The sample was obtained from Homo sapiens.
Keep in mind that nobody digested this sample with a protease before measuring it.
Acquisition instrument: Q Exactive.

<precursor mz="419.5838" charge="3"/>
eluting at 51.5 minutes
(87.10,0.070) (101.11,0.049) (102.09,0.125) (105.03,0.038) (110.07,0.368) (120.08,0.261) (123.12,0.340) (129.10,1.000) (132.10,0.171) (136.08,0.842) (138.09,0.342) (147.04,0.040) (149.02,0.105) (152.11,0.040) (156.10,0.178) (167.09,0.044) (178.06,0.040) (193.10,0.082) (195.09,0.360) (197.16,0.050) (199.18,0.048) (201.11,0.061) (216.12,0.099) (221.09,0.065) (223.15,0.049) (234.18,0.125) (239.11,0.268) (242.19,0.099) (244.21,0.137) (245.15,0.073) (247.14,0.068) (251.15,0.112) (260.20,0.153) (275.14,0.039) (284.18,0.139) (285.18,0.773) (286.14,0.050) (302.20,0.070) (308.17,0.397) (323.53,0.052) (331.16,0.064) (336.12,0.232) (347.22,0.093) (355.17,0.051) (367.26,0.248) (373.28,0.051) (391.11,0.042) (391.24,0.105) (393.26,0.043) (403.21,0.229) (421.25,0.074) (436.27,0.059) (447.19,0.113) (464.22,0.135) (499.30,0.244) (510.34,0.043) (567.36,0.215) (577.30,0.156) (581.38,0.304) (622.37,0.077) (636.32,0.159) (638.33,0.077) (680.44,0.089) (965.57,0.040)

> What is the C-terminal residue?
L/I, that is, leucine or isoleucine.

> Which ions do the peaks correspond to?
132.10 [y1+ +I], 260.20 [y2+ +K], 373.28 [y3+ +L], 510.34 [y4+ +H], 567.36 [y5+ +G], 284.18 [y5++], 680.44 [y6+ +L], 965.57 [y9+ +GDL], 464.22 [b4+], 577.30 [b5+ +L], 242.19 [y2-H2O+], 275.14 [b2-NH3+], 447.19 [b4-NH3+], 101.11 [a1+], 286.14 [internal GDL], 308.17 [internal LGH], 336.12 [internal YGD], 421.25 [internal LLGH], 436.27 [internal GHLK], 110.07 [imm(H)], 136.08 [imm(Y)]

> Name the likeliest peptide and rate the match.
  KYGDLLGHLKI - 0.99

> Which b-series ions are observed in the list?
b4 and b5.

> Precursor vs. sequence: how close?
Taking 419.5836 as the calculated m/z, the error equals +0.6 ppm.